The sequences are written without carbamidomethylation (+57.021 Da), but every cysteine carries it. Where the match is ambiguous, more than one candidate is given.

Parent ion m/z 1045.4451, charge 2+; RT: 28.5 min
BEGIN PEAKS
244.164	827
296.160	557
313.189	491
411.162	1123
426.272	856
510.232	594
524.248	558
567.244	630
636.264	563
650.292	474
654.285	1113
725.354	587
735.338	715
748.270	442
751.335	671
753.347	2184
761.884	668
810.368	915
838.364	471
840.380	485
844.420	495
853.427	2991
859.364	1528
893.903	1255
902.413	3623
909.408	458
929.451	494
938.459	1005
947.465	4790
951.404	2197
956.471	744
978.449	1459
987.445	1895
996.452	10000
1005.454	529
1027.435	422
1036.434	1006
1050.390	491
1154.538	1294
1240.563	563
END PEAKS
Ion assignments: 244.16 -> y_2 +PK, 411.16 -> y_3 +S[Phospho], 524.25 -> y_4 +L, 748.27 -> y_6 +GS[Phospho], 1050.39 -> y_9 +NST, 859.36 -> y_16^2+, 951.40 -> y_18^2+ +PS, 510.23 -> b_5, 567.24 -> b_6 +G, 654.29 -> b_7 +S, 753.35 -> b_8 +V, 840.38 -> b_9 +S, 1154.54 -> b_12 +SLN, 313.19 -> y_3-H3PO4, 426.27 -> y_4-H3PO4, 650.29 -> y_6-H3PO4, 751.34 -> y_7-H3PO4, 838.36 -> y_8-H3PO4, 810.37 -> y_16-H3PO4^2+, 902.41 -> y_18-H3PO4^2+, 636.26 -> b_7-H2O, 735.34 -> b_8-H2O, 909.41 -> b_10-H2O, 725.35 -> a_8, 996.45 -> precursor-H3PO4^2+, 1036.43 -> precursor-H2O^2+
Candidates, best first:
1. STPSHGSVSSLNSTGS[Phospho]LS[Phospho]PK | 0.95
Chemical formula: C79H134N24O38P2; Mass error: -0.5 ppm; Share of listed intensity explained: 66%; Bonds covered: 13 of 19; Neutral mass: 2088.876 Da

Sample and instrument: This sample is of Homo sapiens origin. enzyme=trypsin. Measurements were performed with autoflex as the instrument.